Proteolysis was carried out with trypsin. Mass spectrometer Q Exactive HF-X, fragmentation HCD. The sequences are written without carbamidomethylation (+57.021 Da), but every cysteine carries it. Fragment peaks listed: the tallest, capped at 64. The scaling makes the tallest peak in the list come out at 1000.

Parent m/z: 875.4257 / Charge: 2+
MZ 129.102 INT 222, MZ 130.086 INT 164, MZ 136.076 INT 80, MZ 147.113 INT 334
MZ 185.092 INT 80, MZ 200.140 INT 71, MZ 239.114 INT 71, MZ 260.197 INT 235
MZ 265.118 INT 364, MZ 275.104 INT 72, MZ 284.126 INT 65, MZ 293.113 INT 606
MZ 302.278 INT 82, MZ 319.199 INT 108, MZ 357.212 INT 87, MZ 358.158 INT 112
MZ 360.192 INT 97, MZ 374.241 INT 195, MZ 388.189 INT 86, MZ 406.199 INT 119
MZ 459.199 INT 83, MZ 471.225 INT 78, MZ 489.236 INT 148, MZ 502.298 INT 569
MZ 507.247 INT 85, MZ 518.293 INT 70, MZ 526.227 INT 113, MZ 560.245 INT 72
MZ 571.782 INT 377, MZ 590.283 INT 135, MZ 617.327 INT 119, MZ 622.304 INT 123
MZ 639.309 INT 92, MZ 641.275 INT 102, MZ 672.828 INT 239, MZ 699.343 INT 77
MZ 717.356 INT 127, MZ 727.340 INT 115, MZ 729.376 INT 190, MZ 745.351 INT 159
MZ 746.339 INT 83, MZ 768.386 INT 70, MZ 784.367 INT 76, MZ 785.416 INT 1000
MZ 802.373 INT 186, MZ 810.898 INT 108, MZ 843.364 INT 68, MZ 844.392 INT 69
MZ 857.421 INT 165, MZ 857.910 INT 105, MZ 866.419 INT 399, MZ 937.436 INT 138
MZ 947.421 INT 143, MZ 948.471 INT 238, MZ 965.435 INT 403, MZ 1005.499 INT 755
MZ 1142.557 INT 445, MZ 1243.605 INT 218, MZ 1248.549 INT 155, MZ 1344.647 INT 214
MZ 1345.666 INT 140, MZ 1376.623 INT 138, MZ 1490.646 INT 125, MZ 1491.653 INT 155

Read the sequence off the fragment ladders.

The precursor has m/z 875.4257 and charge 2+, which gives a neutral mass of 1748.837 Da.

y fragments, read from the C-terminus, starting with one water and one proton (19.018):
y1 147.113: +128.095 = K
y2 260.197: +113.084 = L/I
y3 374.241: +114.044 = N
y? 502.298: +128.057 = possibly Q, or A + G (order not shown)
y? 617.327: +115.029 = D
y? 785.416: +168.089 = possibly A + P (order not shown)
y? 948.471: +163.055 = Y
y? 1005.499: +57.028 = G
y? 1142.557: +137.058 = H
y? 1243.605: +101.048 = T
y? 1344.647: +101.042 = T
Step from the last y ion to MH+: 405.20 = an open gap

b fragments, read from the N-terminus, starting with one proton (1.007):
b2 293.113: +292.106 = possibly E + Y (order not shown)
b3 406.199: +113.086 = L/I
b4 507.247: +101.048 = T
b6 745.351: +238.104 = possibly H + T (order not shown)
b7 802.373: +57.022 = G
b8 965.435: +163.062 = Y
b? 1248.549: +283.114 = possibly P + W (order not shown)
b? 1376.623: +128.074 = possibly Q, or A + G (order not shown)
Beyond the last b ion, up to the whole peptide (MH+, less water): 355.21 = an open gap

The steps fix [292.106 Da]LTTHGY[168.089 Da]D[128.074 Da]NLK, where a mass stands for residues that they leave open. Read L as L or I.

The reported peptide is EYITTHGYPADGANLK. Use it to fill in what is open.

EY accounts for the 292.106 gap (calc. 292.106).
PA accounts for the 168.089 gap (calc. 168.090).
GA accounts for the 128.074 gap (calc. 128.059).
The peptide's calculated mass is 1748.837 Da.

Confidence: 99%
What each peak is: 785.416 = y8 | 1005.499 = y10 | 293.113 = b2 | 502.298 = y5 | 1142.557 = y11 | 965.435 = b8 | 866.419 = precursor-H2O²⁺ | 571.782 = y11²⁺ | 265.118 = a2 | 147.113 = y1 | 672.828 = y13²⁺ | 948.471 = y9 | 260.197 = y2 | 129.102 = y1-H2O | 1243.605 = y12 | 1344.647 = y13 | 374.241 = y3 | 729.376 = y14²⁺ | 802.373 = b7 | 130.086 = y1-NH3 | 745.351 = b6 | 1491.653 = b14 isotope | 1248.549 = b11 | 489.236 = b4-H2O | 947.421 = b8-H2O | 937.436 = a8 | 1376.623 = b13 | 590.283 = b5-H2O | 717.356 = a6 | 1490.646 = b14 | 622.304 = y12²⁺ | 406.199 = b3 | 617.327 = y6 | 727.340 = b6-H2O | 526.227 = internal PADGAN | 810.898 = y15²⁺ | 357.212 = y3-NH3 | 388.189 = b3-H2O | 507.247 = b4 | 459.199 = internal THGY | 136.076 = Imm-Y | 784.367 = b7-H2O | 275.104 = b2-H2O | 239.114 = internal TH | 768.386 = y8-NH3 | 284.126 = internal PAD